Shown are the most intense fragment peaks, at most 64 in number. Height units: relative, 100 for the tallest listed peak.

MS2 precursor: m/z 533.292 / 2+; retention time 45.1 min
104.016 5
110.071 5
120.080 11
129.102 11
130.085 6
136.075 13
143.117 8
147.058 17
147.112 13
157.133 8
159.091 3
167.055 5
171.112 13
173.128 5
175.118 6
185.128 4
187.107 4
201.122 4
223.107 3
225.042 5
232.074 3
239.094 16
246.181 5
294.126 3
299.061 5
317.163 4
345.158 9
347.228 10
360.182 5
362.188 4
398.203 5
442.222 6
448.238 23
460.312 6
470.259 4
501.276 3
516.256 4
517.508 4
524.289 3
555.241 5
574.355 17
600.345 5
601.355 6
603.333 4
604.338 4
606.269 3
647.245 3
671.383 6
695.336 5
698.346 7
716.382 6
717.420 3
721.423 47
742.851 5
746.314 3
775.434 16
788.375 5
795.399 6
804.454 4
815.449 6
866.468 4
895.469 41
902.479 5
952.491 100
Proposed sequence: LGC[+71.0371]FNLTVK
Estimated probability: 90%
Modifications: propionamide on C3 | Elemental formula: C48H80N12O13S | Source protein: Histone deacetylase 2 (HDAC2, Q92769) | Taxon: Homo sapiens
What each peak is: 147.11 [y1] | 246.18 [y2] | 347.23 [y3] | 460.31 [y4] | 574.36 [y5] | 721.42 [y6] | 895.47 [y7] | 448.24 [y7^2] | 952.49 [y8] | 171.11 [b2] | 345.16 [b3] | 606.27 [b5] | 129.10 [y1-H2O] | 130.09 [y1-NH3] | 143.12 [a2] | 317.16 [a3] | 524.29 [precursor-H2O^2] | 173.13 [internal-TV-CO] | 201.12 [internal-TV] | 232.07 [internal-GC[+71.0371]] | 120.08 [immonium F]

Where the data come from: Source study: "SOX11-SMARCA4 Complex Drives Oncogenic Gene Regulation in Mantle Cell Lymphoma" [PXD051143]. Organism(s): Homo sapiens. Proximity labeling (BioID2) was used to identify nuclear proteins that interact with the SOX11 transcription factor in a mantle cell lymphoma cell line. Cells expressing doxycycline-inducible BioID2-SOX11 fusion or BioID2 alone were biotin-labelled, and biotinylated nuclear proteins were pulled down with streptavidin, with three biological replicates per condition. Experimental condition: strain: JVM2; material: nuclear protein extract; genotype: BioID2-SOX11 fusion; treatment: doxycycline 0.1 ug/mL and biotin 50 uM; time: 24 h; extract: streptavidin pull-down of biotinylated proteins. Protein cleavage by trypsin. MS/MS on Orbitrap Fusion Lumos, fragmentation by HCD.